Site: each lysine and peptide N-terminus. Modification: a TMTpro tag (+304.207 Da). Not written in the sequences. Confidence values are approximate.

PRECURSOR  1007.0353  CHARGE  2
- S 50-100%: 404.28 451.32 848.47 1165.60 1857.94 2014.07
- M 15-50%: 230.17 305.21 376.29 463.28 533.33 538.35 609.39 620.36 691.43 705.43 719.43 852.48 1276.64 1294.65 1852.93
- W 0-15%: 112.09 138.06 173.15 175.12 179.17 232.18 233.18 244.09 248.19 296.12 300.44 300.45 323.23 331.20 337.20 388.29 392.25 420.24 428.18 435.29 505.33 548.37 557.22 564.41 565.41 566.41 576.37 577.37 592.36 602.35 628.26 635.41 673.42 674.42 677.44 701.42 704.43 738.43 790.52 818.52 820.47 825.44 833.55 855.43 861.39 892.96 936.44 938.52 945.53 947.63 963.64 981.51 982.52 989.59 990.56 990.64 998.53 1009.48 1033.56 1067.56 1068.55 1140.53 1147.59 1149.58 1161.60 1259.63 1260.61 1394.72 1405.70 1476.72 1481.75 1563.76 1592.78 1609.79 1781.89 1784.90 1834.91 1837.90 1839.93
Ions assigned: y1 +K = 451.32 | y2 +S = 538.35 | y3 +A = 609.39 | y4 +E = 738.43 | y5 +N = 852.48 | y6 +E = 981.51 | y7 +S = 1068.55 | y8 +P = 1165.60 | y9 +E = 1294.65 | y12 +ESV = 1609.79 | b1 +V = 404.28 | b2 +E = 533.33 | b3 +S = 620.36 | b4 +V = 719.43 | b5 +E = 848.47 | b6 +P = 945.53 | b8 +SE = 1161.60 | y8-18 = 1147.59 | y9-18 = 1276.64 | b3-18 = 602.35 | b4-18 = 701.42 | a1 = 376.29 | a2 = 505.33 | a3 = 592.36 | a4 = 691.43 | a5 = 820.47 | int EN = 244.09 | int PSEN = 428.18 | int PSENE = 557.22 | int PSENEA = 628.26 | tag ion = 305.21 | y6 M+1 = 982.52
Candidates:
- VESVEPSENEASK	high, 99%
Molecular formula: C73[13C]14H143N17[15N]4O32 | Bonds covered: 12 of 12 | Protein match: Pinin (PNN, Q9H307) | Observed mass: 2012.056 Da | Residues the ladder does not order: none

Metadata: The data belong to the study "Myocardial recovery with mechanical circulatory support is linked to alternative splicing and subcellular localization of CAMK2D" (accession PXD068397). The sample under study is from Homo sapiens. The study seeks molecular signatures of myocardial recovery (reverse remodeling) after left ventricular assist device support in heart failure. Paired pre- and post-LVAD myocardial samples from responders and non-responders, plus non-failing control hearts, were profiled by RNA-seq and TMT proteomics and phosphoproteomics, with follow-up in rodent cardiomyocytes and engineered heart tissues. Protein cleavage by trypsin. MS instrument: Q Exactive HF-X. These are deconvoluted peaks, so an ion of higher charge, the precursor included, can appear at its 1+ m/z.